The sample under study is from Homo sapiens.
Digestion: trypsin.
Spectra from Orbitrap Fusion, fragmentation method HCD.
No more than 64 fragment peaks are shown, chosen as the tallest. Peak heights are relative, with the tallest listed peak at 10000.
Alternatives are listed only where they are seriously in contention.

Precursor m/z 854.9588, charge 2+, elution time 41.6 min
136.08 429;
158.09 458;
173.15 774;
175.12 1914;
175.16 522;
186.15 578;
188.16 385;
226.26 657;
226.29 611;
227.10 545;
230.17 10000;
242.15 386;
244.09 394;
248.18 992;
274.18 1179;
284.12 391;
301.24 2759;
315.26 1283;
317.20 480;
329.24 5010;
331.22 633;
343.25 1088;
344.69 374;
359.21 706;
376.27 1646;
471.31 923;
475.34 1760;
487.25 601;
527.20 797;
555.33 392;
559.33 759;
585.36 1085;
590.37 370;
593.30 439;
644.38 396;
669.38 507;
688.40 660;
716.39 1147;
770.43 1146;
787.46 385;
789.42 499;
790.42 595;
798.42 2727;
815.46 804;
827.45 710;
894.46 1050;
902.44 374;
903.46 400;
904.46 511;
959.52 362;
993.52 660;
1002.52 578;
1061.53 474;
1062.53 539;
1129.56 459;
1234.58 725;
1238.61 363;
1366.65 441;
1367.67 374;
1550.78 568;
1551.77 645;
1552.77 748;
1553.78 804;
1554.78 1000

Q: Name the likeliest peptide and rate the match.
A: [+229.1629]-IQNMVGSC[+57.0215]DVK[+229.1629] (0.99)

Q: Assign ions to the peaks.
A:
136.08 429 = unassigned;
158.09 458 = unassigned;
173.15 774 = unassigned;
175.12 1914 = unassigned;
175.16 522 = unassigned;
186.15 578 = unassigned;
188.16 385 = unassigned;
226.26 657 = unassigned;
226.29 611 = unassigned;
227.10 545 = unassigned;
230.17 10000 = intact tag;
242.15 386 = unassigned;
244.09 394 = unassigned;
248.18 992 = unassigned;
274.18 1179 = unassigned;
284.12 391 = unassigned;
301.24 2759 = unassigned;
315.26 1283 = a1;
317.20 480 = unassigned;
329.24 5010 = unassigned;
331.22 633 = unassigned;
343.25 1088 = b1;
344.69 374 = unassigned;
359.21 706 = unassigned;
376.27 1646 = y1;
471.31 923 = b2;
475.34 1760 = y2;
487.25 601 = unassigned;
527.20 797 = unassigned;
555.33 392 = unassigned;
559.33 759 = unassigned;
585.36 1085 = b3;
590.37 370 = y3;
593.30 439 = unassigned;
644.38 396 = unassigned;
669.38 507 = unassigned;
688.40 660 = a4;
716.39 1147 = b4;
770.43 1146 = unassigned;
787.46 385 = a5;
789.42 499 = unassigned;
790.42 595 = unassigned;
798.42 2727 = unassigned;
815.46 804 = b5;
827.45 710 = unassigned;
894.46 1050 = y6;
902.44 374 = unassigned;
903.46 400 = unassigned;
904.46 511 = unassigned;
959.52 362 = b7;
993.52 660 = y7;
1002.52 578 = unassigned;
1061.53 474 = unassigned;
1062.53 539 = unassigned;
1129.56 459 = unassigned;
1234.58 725 = b9;
1238.61 363 = y9;
1366.65 441 = y10;
1367.67 374 = unassigned;
1550.78 568 = unassigned;
1551.77 645 = unassigned;
1552.77 748 = unassigned;
1553.78 804 = unassigned;
1554.78 1000 = unassigned